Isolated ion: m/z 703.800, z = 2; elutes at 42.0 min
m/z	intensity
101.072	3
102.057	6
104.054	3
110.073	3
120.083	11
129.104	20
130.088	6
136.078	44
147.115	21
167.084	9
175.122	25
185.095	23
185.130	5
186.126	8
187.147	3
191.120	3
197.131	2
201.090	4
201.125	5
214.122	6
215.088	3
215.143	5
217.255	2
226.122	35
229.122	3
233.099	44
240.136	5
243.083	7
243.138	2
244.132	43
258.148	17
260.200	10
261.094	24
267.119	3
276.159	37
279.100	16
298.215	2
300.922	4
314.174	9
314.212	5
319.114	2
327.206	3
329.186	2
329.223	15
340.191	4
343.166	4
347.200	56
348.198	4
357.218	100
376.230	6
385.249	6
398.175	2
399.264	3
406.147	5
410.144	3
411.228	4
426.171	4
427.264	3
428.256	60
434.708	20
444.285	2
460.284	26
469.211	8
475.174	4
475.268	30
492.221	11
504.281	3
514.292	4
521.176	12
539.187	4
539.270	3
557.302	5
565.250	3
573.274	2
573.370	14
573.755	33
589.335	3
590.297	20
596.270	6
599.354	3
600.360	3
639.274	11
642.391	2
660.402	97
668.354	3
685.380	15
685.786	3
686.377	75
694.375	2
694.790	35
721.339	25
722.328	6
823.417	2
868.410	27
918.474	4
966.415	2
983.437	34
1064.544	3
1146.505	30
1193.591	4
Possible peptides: {"EMYDFMDKGDR": "near certain, 99%"}
Elemental formula: C59H87N15O21S2 | Calculated mass: 1405.5642 Da | Intensity explained: 34% | Bond coverage: 8 of 10 | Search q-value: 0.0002 | Protein: Histidine--tRNA ligase (hisS, A0AAW9JWI3) | Residues: 64-74 | Taxon: Carnobacterium maltaromaticum | Observed mass: 1405.585 Da
Marked peaks: a1 (102.057) | Imm-M (104.054) | Imm-F (120.083) | Imm-Y (136.078) | y1 (175.122) | a2 (233.099) | b2-H2O (243.083) | b2 (261.094) | b3-H2O (406.147) | int. MYD (410.144) | int. YDF (426.171) | y7++ (434.708) | y4 (475.268) | y8++ (492.221) | b4-H2O (521.176) | b4 (539.187) | y5-NH3 (573.274) | y9++ (573.755) | y5 (590.297) | y10++ (639.274) | precursor-H2O++ (694.790) | y6 (721.339) | y7 (868.410) | y8-NH3 (966.415) | y8 (983.437) | y9 (1146.505)

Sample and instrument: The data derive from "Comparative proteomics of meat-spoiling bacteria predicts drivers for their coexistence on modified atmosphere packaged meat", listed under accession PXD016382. Sample conditions: material: bacterial cells; medium: meat simulation medium; time: exponential growth phase. Digestion protease: trypsin. Instrument = Q Exactive HF-X; fragmentation = HCD.